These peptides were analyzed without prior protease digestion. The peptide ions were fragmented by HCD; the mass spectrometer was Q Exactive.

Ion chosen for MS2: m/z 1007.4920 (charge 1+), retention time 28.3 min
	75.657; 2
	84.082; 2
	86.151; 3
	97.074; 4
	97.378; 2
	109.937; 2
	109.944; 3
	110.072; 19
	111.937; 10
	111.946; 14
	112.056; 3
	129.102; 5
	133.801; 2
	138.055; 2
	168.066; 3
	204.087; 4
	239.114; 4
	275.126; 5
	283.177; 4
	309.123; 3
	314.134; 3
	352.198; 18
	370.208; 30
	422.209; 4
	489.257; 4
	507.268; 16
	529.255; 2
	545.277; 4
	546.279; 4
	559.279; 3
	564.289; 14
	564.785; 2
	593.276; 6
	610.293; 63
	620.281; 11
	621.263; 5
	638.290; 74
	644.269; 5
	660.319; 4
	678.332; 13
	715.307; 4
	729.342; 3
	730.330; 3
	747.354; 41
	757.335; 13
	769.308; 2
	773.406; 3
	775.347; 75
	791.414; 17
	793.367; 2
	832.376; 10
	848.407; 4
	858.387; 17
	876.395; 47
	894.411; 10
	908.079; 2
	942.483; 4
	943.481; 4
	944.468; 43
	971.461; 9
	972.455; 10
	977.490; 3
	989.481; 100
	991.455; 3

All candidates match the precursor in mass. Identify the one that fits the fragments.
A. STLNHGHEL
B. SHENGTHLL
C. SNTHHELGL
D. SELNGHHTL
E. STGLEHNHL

D - SELNGHHTL. For the b and y ions, the match counts are 3 for A, 1 for B, 1 for C, 8 for D and 1 for E.

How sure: 0.99
Fragment annotation: 110.072: Imm-H, 239.114: int. HT, 275.126: int. HH, 352.198: y(3)-H2O, 370.208: y(3), 489.257: y(4)-H2O, 507.268: y(4), 546.279: y(5)-H2O, 564.289: y(5), 610.293: a(6), 620.281: b(6)-H2O, 621.263: b(6)-NH3, 638.290: b(6), 660.319: y(6)-H2O, 678.332: y(6), 747.354: a(7), 757.335: b(7)-H2O, 773.406: y(7)-H2O, 775.347: b(7), 791.414: y(7), 848.407: a(8), 858.387: b(8)-H2O, 876.395: b(8), 989.481: p-H2O